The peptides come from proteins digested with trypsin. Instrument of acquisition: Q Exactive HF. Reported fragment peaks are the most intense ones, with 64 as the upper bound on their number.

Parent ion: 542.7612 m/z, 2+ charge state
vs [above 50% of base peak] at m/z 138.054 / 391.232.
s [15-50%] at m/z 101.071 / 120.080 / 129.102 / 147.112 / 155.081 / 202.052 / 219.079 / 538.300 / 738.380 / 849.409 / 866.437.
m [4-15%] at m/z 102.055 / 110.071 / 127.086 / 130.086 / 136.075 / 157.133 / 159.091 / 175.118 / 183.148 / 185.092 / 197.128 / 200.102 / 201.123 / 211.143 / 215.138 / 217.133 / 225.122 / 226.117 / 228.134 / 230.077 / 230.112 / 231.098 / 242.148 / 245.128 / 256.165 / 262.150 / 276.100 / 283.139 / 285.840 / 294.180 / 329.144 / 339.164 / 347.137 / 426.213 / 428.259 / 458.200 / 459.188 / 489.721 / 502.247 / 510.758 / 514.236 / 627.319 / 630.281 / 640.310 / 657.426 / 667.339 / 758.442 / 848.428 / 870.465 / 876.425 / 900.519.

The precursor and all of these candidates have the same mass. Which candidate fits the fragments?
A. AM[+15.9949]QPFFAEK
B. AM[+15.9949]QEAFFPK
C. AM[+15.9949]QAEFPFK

C. Matched b and y ions by option: 5 for A, 7 for B and 9 for C.

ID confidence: near certain
Labelled peaks:
m/z 101.071: immonium Q
m/z 102.055: immonium E
m/z 120.080: immonium F
m/z 129.102: y1-H2O
m/z 130.086: y1-NH3
m/z 147.112: y1
m/z 155.081: b2-CH4SO
m/z 219.079: b2
m/z 283.139: b3-CH4SO
m/z 294.180: y2
m/z 329.144: int QAE
m/z 347.137: b3
m/z 391.232: y3
m/z 510.758: precursor-CH4SO(2+)
m/z 538.300: y4
m/z 630.281: b6-CH4SO
m/z 667.339: y5
m/z 738.380: y6
m/z 848.428: y7-H2O
m/z 849.409: y7-NH3
m/z 866.437: y7